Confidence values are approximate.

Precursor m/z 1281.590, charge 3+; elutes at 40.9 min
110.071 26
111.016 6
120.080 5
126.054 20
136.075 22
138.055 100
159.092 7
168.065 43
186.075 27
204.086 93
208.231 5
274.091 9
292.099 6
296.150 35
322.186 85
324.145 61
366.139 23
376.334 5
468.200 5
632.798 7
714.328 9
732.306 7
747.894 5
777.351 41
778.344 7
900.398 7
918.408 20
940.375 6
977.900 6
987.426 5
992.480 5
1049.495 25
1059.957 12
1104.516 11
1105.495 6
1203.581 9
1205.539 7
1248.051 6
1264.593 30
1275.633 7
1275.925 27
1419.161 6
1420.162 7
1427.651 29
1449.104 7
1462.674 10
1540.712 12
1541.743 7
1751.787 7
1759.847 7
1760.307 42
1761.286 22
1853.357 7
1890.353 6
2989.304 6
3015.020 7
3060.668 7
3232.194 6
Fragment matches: 322.186 -> y2 | 777.351 -> y7 | 992.480 -> y9 | 1049.495 -> y10 | 1264.593 -> y12 | 632.798 -> y12²⁺ | 1427.651 -> y13 | 714.328 -> y13²⁺ | 1540.712 -> y14 | 1205.539 -> y21²⁺ | 1760.307 -> y32²⁺ | 1853.357 -> y33²⁺ | 324.145 -> b2 | 468.200 -> b4 | 732.306 -> b6 | 918.408 -> b8 | 1104.516 -> b10 | 1203.581 -> b11 | 1059.957 -> b18²⁺ | 1761.286 -> b32²⁺ | 1751.787 -> y32-NH3²⁺ | 900.398 -> b8-H2O | 987.426 -> b9-H2O | 296.150 -> a2 | 1275.925 -> precursor-NH3³⁺ | 110.071 -> imm H | 120.080 -> imm F | 136.075 -> imm Y | 159.092 -> imm W
Rank 1: HWGSTYSVSVVETDYDQ(+0.98)YALLYSQGSKGPGEDFR, probability 80%; alternatively HWGSTYSVSVVETDYDQYALLYSQGSKGPGEDFR at M+1, probability 10%
Taxon: Homo sapiens

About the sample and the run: Organism of origin: Homo sapiens. Dissociation method: HCD.